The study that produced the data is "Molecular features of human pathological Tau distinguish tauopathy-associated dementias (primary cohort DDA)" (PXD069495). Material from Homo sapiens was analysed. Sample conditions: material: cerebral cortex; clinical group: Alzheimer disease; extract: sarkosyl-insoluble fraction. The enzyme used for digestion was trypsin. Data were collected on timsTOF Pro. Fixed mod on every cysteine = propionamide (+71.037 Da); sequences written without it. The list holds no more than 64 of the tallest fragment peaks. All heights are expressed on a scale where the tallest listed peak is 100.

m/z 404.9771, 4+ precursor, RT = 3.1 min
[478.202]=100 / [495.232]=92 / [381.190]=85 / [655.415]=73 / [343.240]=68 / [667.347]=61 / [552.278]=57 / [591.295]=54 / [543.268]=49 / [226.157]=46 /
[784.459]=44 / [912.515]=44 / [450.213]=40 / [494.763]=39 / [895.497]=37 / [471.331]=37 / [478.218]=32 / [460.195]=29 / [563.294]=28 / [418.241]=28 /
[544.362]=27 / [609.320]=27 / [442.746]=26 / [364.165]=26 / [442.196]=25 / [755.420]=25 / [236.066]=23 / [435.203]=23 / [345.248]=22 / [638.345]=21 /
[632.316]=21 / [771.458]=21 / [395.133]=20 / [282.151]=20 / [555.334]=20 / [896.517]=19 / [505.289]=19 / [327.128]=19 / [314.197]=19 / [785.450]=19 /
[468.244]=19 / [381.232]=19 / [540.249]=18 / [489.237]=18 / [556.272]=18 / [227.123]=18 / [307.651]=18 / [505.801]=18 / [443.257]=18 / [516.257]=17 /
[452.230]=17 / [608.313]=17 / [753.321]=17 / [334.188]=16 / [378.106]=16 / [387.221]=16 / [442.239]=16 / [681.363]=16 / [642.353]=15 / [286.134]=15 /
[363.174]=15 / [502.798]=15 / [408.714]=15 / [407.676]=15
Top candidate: KDHNIPQESPKPVK
Match confidence: almost certain, 99%
Other candidates: none found
Modifications: none | Chemical formula: C71H117N21O22 | Theoretical neutral mass: 1615.8682 Da | Backbone bonds with an ion: 8 of 13 | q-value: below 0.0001 | Precursor neutral mass: 1615.879 Da
Annotation:
b4-NH3	478.202
b4	495.232
b3	381.190
y6	655.415
y3	343.240
int(PQESPK)	667.347
b5-NH3	591.295
y7	784.459
y8	912.515
y8-NH3	895.497
y4	471.331
b3-NH3	364.165
int(PQES)	442.196
y9 2+	505.289
int(IPQE)	468.244
b9-H2O 2+	516.257
b5	608.313
b3-H2O	363.174